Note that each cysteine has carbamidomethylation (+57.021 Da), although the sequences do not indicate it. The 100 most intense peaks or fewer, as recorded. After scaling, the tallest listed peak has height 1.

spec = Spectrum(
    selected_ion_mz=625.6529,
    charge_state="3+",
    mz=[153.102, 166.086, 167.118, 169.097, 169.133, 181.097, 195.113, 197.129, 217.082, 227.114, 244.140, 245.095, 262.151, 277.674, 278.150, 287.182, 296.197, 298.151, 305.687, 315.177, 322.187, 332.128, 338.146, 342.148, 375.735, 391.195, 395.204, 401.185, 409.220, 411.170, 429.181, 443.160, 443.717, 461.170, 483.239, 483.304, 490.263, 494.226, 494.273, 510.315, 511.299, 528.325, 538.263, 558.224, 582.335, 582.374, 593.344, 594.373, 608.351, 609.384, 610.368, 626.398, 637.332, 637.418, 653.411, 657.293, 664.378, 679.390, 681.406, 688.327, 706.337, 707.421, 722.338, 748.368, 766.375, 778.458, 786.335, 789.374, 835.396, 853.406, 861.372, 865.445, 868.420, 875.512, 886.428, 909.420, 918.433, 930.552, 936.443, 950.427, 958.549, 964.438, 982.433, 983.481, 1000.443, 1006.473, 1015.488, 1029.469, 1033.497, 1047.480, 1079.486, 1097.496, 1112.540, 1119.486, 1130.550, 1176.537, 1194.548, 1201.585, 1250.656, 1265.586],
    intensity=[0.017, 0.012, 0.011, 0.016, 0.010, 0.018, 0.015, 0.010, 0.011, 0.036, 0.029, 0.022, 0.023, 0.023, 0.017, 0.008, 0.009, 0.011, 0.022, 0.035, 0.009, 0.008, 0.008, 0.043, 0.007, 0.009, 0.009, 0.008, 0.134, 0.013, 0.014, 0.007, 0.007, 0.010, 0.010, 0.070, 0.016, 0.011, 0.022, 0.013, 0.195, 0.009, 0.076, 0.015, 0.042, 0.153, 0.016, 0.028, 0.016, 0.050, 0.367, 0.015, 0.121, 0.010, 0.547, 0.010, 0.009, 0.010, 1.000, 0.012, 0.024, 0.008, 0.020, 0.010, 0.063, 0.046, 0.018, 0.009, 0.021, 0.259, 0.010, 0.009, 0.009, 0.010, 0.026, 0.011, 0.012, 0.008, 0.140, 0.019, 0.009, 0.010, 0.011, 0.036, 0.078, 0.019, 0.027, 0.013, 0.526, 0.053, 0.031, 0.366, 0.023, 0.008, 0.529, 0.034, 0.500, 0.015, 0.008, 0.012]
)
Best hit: SRAPVVAPPM[Oxidation]SEVESRF
How sure: 0.99
Modifications: oxidation on M10; Chemical formula: C81H131N23O26S; Monoisotopic mass: 1873.9356 Da; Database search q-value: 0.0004; Measured neutral mass: 1873.937 Da; Order not shown by the fragments: S1-R2, P4-V5
Peaks accounted for:
166.086 → y1
167.118 → int. PP-CO
169.097 → int. AP
169.133 → int. PV-CO
195.113 → int. PP
197.129 → int. PV
217.082 → int. SE
227.114 → b2-NH3
244.140 → b2
245.095 → int. PM[Oxidation]
287.182 → a3
296.197 → int. PVV
298.151 → b3-NH3
305.687 → b6++
315.177 → b3
322.187 → y2
332.128 → int. PM[Oxidation]S
342.148 → int. PPM[Oxidation]
395.204 → b4-NH3
409.220 → y3
429.181 → int. PPM[Oxidation]S
461.170 → int. PM[Oxidation]SE
483.304 → a5
494.273 → b5-NH3
511.299 → b5
538.263 → y4
558.224 → int. PPM[Oxidation]SE
582.374 → a6
593.344 → b6-NH3
610.368 → b6
637.332 → y5
653.411 → a7
657.293 → int. PPM[Oxidation]SEV
664.378 → b7-NH3
681.406 → b7
748.368 → y6-H2O
766.375 → y6
778.458 → b8
835.396 → y7-H2O
853.406 → y7
875.512 → b9
936.443 → y8-CH4SO
958.549 → b10-CH4SO
982.433 → y8-H2O
1000.443 → y8
1033.497 → y9-CH4SO
1079.486 → y9-H2O
1097.496 → y9
1130.550 → y10-CH4SO
1176.537 → y10-H2O
1194.548 → y10
1201.585 → y11-CH4SO
1265.586 → y11

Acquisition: Sample organism: Caenorhabditis elegans. Recorded for this sample: strain: syp-4::ha(ie29); gfp::cosa-1(meIs8); genotype: HA-tagged SYP-4, GFP-tagged COSA-1; material: meiotic nuclei from germline; time: young adult (48 hours after L1); medium: peptone-enriched nematode growth medium with E. coli OP50; treatment: bait: anti-HA antibody (SYP-4::HA); extract: anti-HA immunoprecipitation, in-gel digestion. enzyme=chymotrypsin.